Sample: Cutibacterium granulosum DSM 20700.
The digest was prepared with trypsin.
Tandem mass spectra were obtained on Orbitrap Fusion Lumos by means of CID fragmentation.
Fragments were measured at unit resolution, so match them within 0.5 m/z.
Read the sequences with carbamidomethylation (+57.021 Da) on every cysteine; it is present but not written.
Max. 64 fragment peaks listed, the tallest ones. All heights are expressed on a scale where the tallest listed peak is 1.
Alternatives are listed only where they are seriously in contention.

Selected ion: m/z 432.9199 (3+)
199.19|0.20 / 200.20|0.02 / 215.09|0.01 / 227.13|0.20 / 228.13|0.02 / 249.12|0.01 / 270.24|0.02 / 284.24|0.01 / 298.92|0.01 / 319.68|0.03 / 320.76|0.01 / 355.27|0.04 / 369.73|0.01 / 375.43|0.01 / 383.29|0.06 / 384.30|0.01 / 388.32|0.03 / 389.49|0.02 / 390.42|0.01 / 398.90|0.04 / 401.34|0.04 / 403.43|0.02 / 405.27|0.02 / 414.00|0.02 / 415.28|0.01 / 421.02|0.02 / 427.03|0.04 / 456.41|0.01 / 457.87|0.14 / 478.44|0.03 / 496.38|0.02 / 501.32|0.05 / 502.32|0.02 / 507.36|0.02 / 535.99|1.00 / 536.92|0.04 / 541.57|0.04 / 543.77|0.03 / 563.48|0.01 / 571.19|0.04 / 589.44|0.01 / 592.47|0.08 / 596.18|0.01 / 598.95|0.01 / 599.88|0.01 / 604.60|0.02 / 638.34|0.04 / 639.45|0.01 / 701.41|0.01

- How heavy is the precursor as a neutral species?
  Neutral mass = 3 × (m/z − 1.00728) = 1295.738 Da.

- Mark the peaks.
  * 535.99 = y10^2
* 227.13 = b2
* 199.19 = a2
* 457.87 = y8^2
* 592.47 = y11^2
* 383.29 = b4
* 427.03 = p-H2O^3
* 638.34 = y6
* 401.34 = y7^2
* 355.27 = a4
* 478.44 = b5-H2O
* 319.68 = y6^2
* 639.45 = y6+i
* 384.30 = b4+i

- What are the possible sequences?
  ILGVLYPGHTAR
How sure: 0.99

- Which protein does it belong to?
  SH3b domain-containing protein (L860_00780, A0A9X5R1I5), residues 57 to 68; it is shared, with other genes numbering 1.

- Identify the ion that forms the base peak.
  m/z 535.99: y10^2, the last 10 residues (GVLYPGHTAR), charge 2+.

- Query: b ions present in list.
  b2 and b4.